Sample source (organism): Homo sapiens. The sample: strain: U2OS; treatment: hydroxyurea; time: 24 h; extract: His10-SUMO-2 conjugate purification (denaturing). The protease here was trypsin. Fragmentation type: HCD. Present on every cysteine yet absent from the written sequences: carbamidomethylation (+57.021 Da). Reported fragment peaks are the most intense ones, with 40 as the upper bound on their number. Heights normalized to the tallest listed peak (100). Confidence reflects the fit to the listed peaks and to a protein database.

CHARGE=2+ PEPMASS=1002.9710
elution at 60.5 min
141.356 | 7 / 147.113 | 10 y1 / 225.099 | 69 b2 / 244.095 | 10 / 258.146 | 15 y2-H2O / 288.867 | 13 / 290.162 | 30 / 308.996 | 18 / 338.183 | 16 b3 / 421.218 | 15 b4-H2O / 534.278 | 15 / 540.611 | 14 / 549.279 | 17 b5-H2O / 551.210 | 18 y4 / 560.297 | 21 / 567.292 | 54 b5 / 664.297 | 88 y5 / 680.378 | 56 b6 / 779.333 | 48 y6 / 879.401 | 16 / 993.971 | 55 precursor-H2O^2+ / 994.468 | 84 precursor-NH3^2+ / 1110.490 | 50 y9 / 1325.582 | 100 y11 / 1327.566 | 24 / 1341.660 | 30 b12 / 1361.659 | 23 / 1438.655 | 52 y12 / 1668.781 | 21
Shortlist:
* HSLTQISQSMLDLCDEK, probability 0.99
Elemental formula: C82H137N23O31S2
Theoretical neutral mass: 2003.9292 Da
Residues whose order the peaks leave open: H1-S2, T4-Q5, S7-Q8, S9-L11, C14-E16